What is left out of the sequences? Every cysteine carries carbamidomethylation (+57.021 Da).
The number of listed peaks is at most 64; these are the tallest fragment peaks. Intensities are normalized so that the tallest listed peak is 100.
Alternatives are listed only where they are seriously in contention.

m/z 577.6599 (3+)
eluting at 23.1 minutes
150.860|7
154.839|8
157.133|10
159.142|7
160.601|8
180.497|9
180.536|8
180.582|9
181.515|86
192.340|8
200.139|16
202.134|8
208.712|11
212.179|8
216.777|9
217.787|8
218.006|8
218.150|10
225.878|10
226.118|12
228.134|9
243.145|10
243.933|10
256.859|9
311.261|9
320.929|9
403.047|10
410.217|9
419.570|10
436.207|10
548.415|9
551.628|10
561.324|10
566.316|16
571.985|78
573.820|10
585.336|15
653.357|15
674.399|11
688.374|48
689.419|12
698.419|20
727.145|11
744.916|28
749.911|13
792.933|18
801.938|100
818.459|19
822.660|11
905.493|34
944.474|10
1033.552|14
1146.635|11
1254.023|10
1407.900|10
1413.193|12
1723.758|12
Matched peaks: y2+ +AK (218.150), y5+ +ETL (561.324), y6+ +K (689.419), y7+ +E (818.459), y8+ +S (905.493), y9+ +Q (1033.552), y10+ +L (1146.635), y10++ (573.820), y13++ +ASA (688.374), y14++ +I (744.916), y15++ +N (801.938), b2+ +KN (243.145), b6+ (585.336), b7+ +L (698.419), b15++ (792.933), y2-H2O+ (200.139), b2-NH3+ (226.118), prec-NH3+++ (571.985), int(NI) (228.134)
ID: KNIASALQSEKETLAK (99%)
Theoretical neutral mass: 1729.9574 Da
Explained intensity: 51%
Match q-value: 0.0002

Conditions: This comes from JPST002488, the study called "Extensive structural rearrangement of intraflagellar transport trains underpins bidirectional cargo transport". The sample was taken from Chlamydomonas reinhardtii. Experimental condition: strain: CC-4422 (dhc1b-3, mt+); genotype: dhc1b-3 temperature-sensitive dynein-2 heavy chain mutant; material: cilia; treatment: 34 °C for 10 hours, in situ DSSO cross-linking; medium: Tris-acetate-phosphate (TAP); extract: DSSO cross-linked peptides, size exclusion chromatography fraction; fraction: SEC C4. Proteins were subjected to digestion with trypsin. Source instrument: Orbitrap Eclipse.